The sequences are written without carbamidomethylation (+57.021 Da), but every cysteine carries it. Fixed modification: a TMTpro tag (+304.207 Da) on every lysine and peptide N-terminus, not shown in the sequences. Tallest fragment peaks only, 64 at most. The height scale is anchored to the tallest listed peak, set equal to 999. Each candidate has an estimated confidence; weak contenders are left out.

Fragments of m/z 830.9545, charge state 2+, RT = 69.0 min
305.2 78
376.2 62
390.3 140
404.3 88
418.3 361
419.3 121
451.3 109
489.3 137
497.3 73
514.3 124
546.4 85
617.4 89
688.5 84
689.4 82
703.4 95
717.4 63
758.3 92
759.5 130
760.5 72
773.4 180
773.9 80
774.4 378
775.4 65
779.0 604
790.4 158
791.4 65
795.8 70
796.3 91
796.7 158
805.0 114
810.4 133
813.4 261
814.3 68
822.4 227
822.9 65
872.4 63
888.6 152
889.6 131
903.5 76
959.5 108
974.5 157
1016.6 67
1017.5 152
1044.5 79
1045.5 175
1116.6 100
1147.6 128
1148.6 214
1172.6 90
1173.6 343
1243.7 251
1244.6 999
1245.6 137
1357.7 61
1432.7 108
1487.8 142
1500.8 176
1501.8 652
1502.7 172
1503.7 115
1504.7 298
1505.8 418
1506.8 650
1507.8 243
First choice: IAGAAAEAGMPLER (99%)
Mods: only the fixed ones | Error: +0.3 ppm | Cleavages seen: 12 of 13 | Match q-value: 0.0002 | Observed mass: 1659.894 Da | Residues whose order the peaks leave open: E13-R14
Fragment assignments:
| m/z | ion |
|---|---|
| 514.3 | y4 |
| 773.4 | y7 |
| 1044.5 | y10 |
| 1172.6 | y12 |
| 1243.7 | y13 |
| 418.3 | b1 |
| 489.3 | b2 |
| 546.4 | b3 |
| 617.4 | b4 |
| 688.5 | b5 |
| 759.5 | b6 |
| 888.6 | b7 |
| 959.5 | b8 |
| 1016.6 | b9 |
| 1147.6 | b10 |
| 1244.6 | b11 |
| 1357.7 | b12 |
| 497.3 | y4-NH3 |
| 390.3 | a1 |
| 419.3 | b1 iso1 |
| 760.5 | b6 iso1 |
| 1245.6 | b11 iso1 |

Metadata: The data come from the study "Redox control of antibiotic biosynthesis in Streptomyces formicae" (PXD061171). The sample analysed here came from Streptomyces formicae. Conditions of this sample: material: whole-cell biomass; medium: SFM agar; time: 5 days growth. Proteolytic enzyme: trypsin. Mass spectrometer Orbitrap Eclipse, fragmentation CID. Fragment tolerance: 0.5 m/z.